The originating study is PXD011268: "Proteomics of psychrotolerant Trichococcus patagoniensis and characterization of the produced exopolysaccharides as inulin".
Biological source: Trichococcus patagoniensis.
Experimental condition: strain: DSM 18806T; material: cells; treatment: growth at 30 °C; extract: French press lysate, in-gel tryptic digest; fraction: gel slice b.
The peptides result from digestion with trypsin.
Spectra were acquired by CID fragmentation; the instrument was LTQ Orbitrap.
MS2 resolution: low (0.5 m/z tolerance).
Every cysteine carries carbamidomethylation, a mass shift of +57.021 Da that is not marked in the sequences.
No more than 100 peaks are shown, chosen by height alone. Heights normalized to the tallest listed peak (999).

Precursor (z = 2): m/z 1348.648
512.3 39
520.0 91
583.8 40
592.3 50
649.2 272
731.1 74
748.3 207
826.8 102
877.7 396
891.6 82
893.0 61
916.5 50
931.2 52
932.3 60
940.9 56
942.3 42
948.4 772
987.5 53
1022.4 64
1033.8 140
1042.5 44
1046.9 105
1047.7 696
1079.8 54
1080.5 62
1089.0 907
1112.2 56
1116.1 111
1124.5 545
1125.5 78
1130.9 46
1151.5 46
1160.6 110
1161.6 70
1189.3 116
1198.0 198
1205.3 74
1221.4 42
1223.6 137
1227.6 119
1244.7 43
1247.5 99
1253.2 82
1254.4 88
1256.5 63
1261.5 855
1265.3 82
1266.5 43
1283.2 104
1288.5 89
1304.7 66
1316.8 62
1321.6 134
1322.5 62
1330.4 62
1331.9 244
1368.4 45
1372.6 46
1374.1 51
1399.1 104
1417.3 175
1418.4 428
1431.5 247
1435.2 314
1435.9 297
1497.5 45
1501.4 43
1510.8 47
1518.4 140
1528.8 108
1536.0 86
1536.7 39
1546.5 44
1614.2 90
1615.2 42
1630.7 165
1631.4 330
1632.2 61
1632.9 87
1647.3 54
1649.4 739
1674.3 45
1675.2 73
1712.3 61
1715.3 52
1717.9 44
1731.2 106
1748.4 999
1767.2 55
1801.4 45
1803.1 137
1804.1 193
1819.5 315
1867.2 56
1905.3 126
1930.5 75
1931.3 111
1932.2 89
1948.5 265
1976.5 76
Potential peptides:
#1 SDVFAPFEEENGITIVAEVGNSSER 99%
Modifications: none | Elemental formula: C116H178N30O44 | Matched intensity: 48% | Backbone bonds with an ion: 14 of 24 | Precursor neutral mass: 2695.281 Da | Order taken from the database: S1-V3, P6-E9, G12-I13, N21-R25
Fragment assignments: {"520.0": "b5", "592.3": "y5", "649.2": "y6", "748.3": "y7", "877.7": "y8", "931.2": "y9-NH3", "948.4": "y9", "1022.4": "b9", "1047.7": "y10", "1089.0": "y20²⁺", "1124.5": "y21²⁺", "1151.5": "b10", "1160.6": "y11", "1161.6": "y11 isotope", "1198.0": "y22²⁺", "1247.5": "b11-H2O or y23²⁺", "1261.5": "y12", "1265.3": "b11", "1418.4": "b13-NH3", "1431.5": "y14", "1536.7": "b14", "1649.4": "b15", "1819.5": "b17"}